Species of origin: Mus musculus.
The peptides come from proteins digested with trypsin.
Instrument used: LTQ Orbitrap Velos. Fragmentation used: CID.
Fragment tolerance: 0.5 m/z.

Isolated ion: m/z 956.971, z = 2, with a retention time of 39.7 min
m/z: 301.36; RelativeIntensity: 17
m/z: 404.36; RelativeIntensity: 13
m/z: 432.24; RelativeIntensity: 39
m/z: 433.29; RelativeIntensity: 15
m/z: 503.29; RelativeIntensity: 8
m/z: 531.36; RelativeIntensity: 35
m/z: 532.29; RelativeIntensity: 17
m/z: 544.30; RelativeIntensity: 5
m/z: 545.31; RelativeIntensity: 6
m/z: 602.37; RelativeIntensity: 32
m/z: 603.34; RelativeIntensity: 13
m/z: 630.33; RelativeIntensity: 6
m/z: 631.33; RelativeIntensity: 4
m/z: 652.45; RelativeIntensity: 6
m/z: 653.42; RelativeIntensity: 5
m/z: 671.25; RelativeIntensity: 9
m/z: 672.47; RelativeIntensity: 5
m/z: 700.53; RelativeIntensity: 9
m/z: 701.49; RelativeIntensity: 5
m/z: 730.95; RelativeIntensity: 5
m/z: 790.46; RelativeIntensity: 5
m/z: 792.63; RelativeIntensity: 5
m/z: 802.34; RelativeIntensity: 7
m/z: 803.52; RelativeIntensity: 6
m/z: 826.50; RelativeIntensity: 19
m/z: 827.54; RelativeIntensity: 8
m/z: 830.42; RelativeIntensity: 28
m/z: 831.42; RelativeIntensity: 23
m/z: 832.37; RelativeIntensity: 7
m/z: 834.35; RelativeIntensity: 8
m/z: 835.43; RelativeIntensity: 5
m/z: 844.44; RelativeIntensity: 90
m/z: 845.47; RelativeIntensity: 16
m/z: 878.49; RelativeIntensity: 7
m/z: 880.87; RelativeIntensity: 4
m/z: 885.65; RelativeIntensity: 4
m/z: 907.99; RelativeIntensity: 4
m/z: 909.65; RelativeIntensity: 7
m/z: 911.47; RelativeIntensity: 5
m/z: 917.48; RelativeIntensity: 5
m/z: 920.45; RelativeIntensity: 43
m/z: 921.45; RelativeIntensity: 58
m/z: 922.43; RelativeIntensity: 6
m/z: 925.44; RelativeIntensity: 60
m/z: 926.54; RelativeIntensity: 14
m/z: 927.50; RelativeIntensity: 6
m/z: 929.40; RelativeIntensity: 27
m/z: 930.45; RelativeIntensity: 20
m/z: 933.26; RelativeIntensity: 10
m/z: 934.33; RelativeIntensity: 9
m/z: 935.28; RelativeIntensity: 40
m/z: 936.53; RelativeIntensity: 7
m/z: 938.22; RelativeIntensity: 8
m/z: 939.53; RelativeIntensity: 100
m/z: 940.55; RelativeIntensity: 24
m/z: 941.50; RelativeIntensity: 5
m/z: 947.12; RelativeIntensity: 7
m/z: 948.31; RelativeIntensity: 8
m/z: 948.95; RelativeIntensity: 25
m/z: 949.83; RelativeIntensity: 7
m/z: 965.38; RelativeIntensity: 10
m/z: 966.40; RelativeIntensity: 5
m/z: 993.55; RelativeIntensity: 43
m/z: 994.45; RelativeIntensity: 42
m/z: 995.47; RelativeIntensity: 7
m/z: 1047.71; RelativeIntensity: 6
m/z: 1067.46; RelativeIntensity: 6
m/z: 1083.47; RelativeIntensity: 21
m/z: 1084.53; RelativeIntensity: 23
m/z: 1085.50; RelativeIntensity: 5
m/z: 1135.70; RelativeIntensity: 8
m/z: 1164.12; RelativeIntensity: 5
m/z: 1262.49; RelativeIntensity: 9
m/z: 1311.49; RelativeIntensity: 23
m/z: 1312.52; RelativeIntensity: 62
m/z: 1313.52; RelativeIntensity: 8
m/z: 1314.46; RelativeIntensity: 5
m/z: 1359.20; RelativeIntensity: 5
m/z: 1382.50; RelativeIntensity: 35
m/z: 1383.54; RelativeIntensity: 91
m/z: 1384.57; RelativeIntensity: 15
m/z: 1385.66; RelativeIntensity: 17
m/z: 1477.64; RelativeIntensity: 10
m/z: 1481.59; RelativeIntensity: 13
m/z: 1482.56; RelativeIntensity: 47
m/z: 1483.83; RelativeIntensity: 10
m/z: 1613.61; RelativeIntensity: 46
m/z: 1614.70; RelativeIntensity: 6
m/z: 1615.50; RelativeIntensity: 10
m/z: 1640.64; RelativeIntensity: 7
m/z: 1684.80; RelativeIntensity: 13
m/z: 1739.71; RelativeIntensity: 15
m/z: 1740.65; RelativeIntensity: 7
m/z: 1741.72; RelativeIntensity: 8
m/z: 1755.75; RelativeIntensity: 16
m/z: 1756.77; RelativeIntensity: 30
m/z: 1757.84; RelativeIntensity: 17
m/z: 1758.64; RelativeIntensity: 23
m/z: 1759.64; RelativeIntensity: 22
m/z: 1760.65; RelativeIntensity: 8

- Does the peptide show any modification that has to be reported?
  Yes, list a TMT 6/10/11-plex tag on the N-terminus and N-ethylmaleimide on C5.

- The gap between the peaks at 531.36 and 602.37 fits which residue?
  The gap is 71.01, which matches alanine (A), residue mass 71.04.

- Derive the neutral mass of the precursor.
  1911.927 Da, found by subtracting 1.00728 from the m/z and multiplying the difference by 2.

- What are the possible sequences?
  1) [+229.1629]-AMVAC[+125.0477]YPGNGTGYVR, probability 99%

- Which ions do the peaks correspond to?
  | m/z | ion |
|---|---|
| 301.36 | b_1 |
| 404.36 | a_2 |
| 432.24 | b_2 |
| 433.29 | b_2 iso1 |
| 503.29 | a_3 |
| 531.36 | b_3 |
| 602.37 | b_4 |
| 603.34 | b_4 iso1 |
| 652.45 | y_6 |
| 802.34 | a_5 |
| 830.42 | b_5 |
| 920.45 | y_9 |
| 948.95 | precursor-17^2+ |
| 993.55 | b_6 |
| 1083.47 | y_10 |
| 1311.49 | y_11 |
| 1382.50 | y_12 |
| 1481.59 | y_13 |

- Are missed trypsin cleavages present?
  There are none.